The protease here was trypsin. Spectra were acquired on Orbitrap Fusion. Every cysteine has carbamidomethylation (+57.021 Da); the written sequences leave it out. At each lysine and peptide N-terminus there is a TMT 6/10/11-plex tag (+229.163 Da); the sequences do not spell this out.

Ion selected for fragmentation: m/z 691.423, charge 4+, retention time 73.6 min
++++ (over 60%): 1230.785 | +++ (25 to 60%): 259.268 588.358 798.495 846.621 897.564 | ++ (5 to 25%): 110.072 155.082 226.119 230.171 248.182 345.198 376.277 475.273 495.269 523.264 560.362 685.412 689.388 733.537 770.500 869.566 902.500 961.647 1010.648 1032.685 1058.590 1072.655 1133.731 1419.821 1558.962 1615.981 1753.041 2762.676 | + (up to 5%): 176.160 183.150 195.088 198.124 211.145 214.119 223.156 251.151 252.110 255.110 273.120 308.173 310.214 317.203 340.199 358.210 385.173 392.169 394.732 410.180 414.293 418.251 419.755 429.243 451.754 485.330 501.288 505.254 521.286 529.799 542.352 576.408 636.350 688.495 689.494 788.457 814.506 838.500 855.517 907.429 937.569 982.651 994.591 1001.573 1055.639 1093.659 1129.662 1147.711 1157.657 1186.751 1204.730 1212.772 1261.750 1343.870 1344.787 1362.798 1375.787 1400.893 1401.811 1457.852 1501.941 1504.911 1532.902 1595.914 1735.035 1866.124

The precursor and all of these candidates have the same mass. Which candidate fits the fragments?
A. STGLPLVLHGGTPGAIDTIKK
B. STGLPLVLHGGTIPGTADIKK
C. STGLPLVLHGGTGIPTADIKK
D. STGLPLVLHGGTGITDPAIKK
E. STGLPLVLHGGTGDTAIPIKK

C, namely STGLPLVLHGGTGIPTADIKK.

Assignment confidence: 0.99
Annotated peaks: 110.072 immonium H, 183.150 internal-LP-28, 195.088 internal-HG, 211.145 internal-LP, 223.156 internal-LH-28, 230.171 cleaved tag, 251.151 internal-LH, 252.110 internal-HGG, 273.120 internal-GGTG, 308.173 internal-LHG, 310.214 internal-PLV, 317.203 b1, 376.277 y1, 385.173 internal-PTAD, 418.251 b2, 475.273 b3, 560.362 a4, 588.358 b4, 685.412 b5, 733.537 y2, 770.500 a6, 798.495 b6, 846.621 y3, 855.517 internal-PTADIK, 869.566 a7, 897.564 b7, 961.647 y4, 982.651 a8, 1010.648 b8, 1032.685 y5, 1133.731 y6, 1147.711 b9, 1204.730 b10, 1212.772 y7-18, 1230.785 y7, 1261.750 b11, 1343.870 y8, 1344.787 b12-18, 1362.798 b12, 1400.893 y9, 1401.811 b13-18, 1419.821 b13, 1501.941 y10, 1504.911 a14, 1532.902 b14, 1558.962 y11, 1615.981 y12, 1735.035 y13-18, 1753.041 y13, 1866.124 y14, 2762.676 parent